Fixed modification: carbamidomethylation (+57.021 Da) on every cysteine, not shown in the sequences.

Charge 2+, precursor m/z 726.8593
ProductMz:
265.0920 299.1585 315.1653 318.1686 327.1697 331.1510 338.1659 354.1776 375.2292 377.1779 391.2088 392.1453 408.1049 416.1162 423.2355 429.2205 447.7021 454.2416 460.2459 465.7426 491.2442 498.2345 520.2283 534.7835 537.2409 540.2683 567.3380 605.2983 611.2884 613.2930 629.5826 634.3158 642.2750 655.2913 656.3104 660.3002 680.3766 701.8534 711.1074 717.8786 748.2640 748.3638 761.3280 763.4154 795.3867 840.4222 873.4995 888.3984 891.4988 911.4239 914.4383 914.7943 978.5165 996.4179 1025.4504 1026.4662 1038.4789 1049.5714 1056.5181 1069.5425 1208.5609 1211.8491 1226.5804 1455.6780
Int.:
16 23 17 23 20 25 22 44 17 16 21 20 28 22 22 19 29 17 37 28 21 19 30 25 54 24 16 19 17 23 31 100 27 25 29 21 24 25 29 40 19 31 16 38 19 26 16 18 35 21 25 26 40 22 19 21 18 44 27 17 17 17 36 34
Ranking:
1. VQSINYNPFDQK | 99%
Mods: none | Theoretical neutral mass: 1451.7045 Da | Mass error: -0.3 ppm | Intensity explained: 14% | Bonds covered: 5 of 11 | Source protein: Olfactomedin-4 (OLFM4, Q6UX06) | Position in protein: 478-489 | Species: Homo sapiens
Marked peaks:
315.1653	b3
447.7021	y7-NH3^2+
613.2930	y10^2+
634.3158	y5
748.3638	y6
911.4239	y7
1208.5609	y10-NH3

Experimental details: The biological material was derived from Homo sapiens. Digestion protease: trypsin. Run on timsTOF Pro. Multiply charged fragments may be listed at their singly charged m/z, since the data were charge-deconvoluted.